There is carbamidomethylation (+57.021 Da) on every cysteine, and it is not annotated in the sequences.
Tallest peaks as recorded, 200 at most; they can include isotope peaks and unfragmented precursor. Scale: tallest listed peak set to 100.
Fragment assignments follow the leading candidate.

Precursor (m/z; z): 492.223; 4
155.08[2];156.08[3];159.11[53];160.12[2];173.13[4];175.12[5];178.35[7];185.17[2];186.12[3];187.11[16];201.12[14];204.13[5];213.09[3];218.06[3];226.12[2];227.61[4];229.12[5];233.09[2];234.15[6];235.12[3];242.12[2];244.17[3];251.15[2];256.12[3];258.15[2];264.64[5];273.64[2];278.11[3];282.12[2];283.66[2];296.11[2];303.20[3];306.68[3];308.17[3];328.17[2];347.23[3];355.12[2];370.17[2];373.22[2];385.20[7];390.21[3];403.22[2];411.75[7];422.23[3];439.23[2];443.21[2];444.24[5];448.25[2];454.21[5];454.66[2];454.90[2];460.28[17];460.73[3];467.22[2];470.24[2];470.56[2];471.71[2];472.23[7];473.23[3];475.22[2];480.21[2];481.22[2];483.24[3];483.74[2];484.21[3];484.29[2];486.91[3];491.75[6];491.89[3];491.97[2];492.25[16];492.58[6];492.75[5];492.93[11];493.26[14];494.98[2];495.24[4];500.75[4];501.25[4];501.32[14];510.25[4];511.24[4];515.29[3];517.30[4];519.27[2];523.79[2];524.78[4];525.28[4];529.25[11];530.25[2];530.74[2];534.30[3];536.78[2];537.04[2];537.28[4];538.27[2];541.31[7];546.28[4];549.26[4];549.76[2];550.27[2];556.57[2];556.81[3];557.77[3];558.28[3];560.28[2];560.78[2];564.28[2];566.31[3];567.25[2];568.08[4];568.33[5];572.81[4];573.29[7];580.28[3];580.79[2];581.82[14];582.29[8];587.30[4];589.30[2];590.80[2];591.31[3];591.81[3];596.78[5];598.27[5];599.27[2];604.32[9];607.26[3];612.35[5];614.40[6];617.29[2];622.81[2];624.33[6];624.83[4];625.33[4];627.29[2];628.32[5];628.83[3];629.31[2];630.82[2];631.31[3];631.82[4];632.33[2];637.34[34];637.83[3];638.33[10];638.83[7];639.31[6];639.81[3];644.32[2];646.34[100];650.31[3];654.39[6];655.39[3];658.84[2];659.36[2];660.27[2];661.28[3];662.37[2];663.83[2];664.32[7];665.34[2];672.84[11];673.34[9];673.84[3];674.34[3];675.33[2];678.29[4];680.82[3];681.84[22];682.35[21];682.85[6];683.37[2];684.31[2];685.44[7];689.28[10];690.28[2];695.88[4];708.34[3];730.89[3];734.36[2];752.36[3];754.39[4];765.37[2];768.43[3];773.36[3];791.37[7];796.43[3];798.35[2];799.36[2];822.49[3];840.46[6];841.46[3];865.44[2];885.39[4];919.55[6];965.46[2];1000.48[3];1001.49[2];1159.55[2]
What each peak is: b4-NH3++ = 156.08 | b6-H2O++ = 227.61 | y2 = 234.15 | b7-H2O++ = 256.12 | b4 = 328.17 | y3 = 347.23 | b5 = 385.20 | a6 = 444.24 | b6-H2O = 454.21 | b6 = 472.23 | b6 iso1 = 473.23 | y4 = 484.29 | y9++ = 500.75 | y9++ iso1 = 501.25 | b7-H2O = 511.24 | b7 = 529.25 | b7 iso1 = 530.25 | y5 = 541.31 | y10-NH3++ = 549.26 | y10-NH3++ iso1 = 549.76 | y10++ = 557.77 | y10++ iso1 = 558.28 | b18+++ = 607.26 | y6 = 654.39 | y6 iso1 = 655.39 | a8 = 661.28 | b8 = 689.28 | b8 iso1 = 690.28 | y8 = 840.46 | y8 iso1 = 841.46 | y9 = 1000.48 | y9 iso1 = 1001.49
Hits:
- RGGGGSGCYNCGELGHISK 90%
Modifications: only the fixed ones
Formula: C78H124N28O28S2
Explained intensity: 14%
Backbone bonds with an ion: 14 of 18
Observed mass: 1964.863 Da
Stretches of unproven order: R1-G4, G12-E13
Probably mixed in: VSNM[Oxidation]FGGTR (2+, m/z 492.73): y1 = 175.12 | b2 = 187.11 | y4 = 390.21 | y5 = 537.28 | y6 = 684.31 | y8 = 885.39

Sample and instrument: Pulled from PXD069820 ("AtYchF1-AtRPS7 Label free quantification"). In terms of species, the sample is from Arabidopsis thaliana. The sample: material: whole seedlings; time: 11 days old. The protease here was trypsin. Fragment spectra were generated by HCD and measured on Orbitrap Fusion Lumos.